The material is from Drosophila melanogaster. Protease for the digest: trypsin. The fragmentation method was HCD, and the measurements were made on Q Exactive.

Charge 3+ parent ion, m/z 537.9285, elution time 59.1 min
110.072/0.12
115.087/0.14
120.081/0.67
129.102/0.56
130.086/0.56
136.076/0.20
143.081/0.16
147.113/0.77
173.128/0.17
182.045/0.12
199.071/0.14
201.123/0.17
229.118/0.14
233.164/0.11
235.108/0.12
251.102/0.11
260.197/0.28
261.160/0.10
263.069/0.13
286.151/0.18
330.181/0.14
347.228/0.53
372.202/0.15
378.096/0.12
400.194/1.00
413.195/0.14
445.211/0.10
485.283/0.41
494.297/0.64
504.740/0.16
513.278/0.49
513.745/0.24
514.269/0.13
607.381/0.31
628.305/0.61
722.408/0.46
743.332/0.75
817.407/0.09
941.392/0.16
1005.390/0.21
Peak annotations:
120.081 → immonium F
129.102 → y1-H2O
130.086 → y1-NH3
147.113 → y1
173.128 → internal SL-CO
201.123 → internal SL
229.118 → internal LD
233.164 → internal LF-CO
235.108 → internal FS
260.197 → y2
261.160 → internal LF
263.069 → internal DM(+15.99)
286.151 → b2
347.228 → y3
372.202 → a3
378.096 → internal DDM(+15.99)
400.194 → b3
485.283 → a4
494.297 → y4
513.278 → b4
607.381 → y5
628.305 → b5
722.408 → y6
743.332 → b6
941.392 → b8-CH4SO
1005.390 → b8
Possible identities:
  RENLDDM(+15.99)DLFSLK - firm
Modifications: oxidation on M7
Elemental formula: C68H110N18O25S
Share of listed intensity explained: 83%
Cleavages seen: 11 of 12
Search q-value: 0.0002
Observed mass: 1610.764 Da
Order not shown by the fragments: R1-E2